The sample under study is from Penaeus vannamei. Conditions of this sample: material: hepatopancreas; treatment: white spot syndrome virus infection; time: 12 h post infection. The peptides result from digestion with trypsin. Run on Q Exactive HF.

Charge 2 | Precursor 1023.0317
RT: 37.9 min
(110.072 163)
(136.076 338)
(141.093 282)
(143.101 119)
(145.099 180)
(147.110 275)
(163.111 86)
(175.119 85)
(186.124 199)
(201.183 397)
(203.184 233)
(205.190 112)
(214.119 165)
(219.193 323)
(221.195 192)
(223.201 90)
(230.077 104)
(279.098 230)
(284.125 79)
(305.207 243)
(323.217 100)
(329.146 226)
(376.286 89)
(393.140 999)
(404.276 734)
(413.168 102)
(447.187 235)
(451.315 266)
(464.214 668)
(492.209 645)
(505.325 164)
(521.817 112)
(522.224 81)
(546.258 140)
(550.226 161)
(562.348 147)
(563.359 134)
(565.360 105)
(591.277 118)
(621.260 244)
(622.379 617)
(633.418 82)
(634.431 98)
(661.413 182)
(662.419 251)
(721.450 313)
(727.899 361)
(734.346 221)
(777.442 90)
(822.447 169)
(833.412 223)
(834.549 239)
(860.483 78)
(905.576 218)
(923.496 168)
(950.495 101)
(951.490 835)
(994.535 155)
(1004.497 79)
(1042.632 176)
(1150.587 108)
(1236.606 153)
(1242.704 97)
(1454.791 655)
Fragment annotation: 110.072 = Imm-H, 136.076 = Imm-Y, 279.098 = b2+, 284.125 = internal PDA, 329.146 = internal DNV, 393.140 = b3+, 413.168 = internal PDAE, 451.315 = y1+, 464.214 = a4+, 492.209 = b4+, 550.226 = internal PDAEH, 565.360 = y2+, 591.277 = b5+, 621.260 = internal PDAEHA, 622.379 = y3+, 721.450 = y4+, 727.899 = y11++, 905.576 = y6+, 1042.632 = y7+, 1242.704 = y9+, 1454.791 = y11+
Call: YDNVVPDAEHALVGNK[+304.2054] 0.99
Modified residues: an iTRAQ 8-plex tag on K16
Elemental formula: C83[13C]7H141N24[15N]O29
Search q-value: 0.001
Order not fixed by the main ion series: Y1-D2, P6-D7, A8-E9, A11-L12